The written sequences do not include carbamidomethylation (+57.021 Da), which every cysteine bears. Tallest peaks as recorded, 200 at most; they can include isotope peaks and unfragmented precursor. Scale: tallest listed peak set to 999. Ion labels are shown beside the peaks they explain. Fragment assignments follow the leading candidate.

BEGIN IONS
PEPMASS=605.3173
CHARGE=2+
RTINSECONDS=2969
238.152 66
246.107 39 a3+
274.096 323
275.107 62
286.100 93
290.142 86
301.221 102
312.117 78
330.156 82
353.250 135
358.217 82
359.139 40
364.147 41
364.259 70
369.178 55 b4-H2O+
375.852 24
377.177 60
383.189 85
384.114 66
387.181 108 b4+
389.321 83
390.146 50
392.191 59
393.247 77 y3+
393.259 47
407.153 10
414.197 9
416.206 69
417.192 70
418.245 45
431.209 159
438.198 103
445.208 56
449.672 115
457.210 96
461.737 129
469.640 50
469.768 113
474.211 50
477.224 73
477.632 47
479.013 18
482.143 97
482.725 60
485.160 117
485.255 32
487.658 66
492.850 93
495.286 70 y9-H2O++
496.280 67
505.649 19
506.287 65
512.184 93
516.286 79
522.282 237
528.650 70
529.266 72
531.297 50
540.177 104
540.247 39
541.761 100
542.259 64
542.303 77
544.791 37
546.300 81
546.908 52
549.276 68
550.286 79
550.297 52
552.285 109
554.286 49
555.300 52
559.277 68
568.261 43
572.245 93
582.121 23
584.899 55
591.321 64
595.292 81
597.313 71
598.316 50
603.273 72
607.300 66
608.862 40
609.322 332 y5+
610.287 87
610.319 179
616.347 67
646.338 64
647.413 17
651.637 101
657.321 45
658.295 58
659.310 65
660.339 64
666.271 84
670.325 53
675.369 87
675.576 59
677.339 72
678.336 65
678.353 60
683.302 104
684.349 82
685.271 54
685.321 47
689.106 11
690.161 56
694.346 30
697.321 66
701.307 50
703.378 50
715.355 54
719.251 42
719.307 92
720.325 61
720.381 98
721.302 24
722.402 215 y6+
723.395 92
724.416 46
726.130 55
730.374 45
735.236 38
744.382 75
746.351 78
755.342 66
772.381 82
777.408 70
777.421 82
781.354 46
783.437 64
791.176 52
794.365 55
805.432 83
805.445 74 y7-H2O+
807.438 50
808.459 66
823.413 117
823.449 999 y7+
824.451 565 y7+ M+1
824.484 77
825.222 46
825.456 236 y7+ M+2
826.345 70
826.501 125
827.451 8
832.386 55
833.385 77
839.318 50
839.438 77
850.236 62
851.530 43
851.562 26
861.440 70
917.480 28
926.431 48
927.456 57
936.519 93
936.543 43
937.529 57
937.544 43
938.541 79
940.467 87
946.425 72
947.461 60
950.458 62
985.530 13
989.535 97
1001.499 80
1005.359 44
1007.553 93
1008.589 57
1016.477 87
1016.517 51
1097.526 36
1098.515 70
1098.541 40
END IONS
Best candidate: SDALTLSEFVK
Certainty: 90%
Chemical formula: C54H88N12O19
Calculated monoisotopic mass: 1208.6289 Da
Mass error: -7.3 ppm
Share of listed intensity explained: 19%
Precursor neutral mass: 1208.620 Da
Residues the ladder does not order: S1-L4, S7-E8, F9-K11

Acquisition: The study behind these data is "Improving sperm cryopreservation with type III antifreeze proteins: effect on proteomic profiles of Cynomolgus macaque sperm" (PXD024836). Sample details: organism: Macaca fascicularis; material: sperm. Digest: trypsin. Spectra were acquired on timsTOF Pro.